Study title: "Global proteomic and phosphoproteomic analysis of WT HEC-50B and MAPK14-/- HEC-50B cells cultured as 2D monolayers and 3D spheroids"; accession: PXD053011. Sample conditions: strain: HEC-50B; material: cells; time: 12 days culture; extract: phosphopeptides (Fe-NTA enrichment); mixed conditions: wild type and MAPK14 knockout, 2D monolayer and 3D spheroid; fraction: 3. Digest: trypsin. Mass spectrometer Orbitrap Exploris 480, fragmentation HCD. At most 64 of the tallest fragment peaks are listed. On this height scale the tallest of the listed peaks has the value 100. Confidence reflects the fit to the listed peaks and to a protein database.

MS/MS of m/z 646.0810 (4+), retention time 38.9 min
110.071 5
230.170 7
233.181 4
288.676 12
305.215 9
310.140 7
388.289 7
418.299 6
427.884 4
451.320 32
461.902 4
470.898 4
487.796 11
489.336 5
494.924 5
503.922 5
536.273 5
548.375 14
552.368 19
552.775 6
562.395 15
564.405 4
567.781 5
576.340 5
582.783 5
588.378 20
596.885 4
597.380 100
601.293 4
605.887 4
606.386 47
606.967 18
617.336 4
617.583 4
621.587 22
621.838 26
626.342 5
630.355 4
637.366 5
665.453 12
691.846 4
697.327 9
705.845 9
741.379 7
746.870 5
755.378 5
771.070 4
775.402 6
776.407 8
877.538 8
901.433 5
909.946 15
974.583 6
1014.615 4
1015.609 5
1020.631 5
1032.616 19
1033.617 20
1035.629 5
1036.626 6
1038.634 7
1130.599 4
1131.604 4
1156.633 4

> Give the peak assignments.
y1: 451.320
y2: 552.368
y3: 665.453
y5: 877.538
y6: 974.583
y6²⁺: 487.796
b2: 576.340
b2²⁺: 288.676
b9-H3PO4²⁺: 705.845
b10-H3PO4²⁺: 755.378
b13-H3PO4²⁺: 909.946
p-H3PO4⁴⁺: 621.587
PPD internal: 310.140
imm. H: 110.071
whole tag: 305.215
p-H3PO4⁴⁺ iso1: 621.838

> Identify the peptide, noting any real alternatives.
[+304.2071]-RDHS[+79.9663]NNDREVPPDLTK[+304.2071] (99%)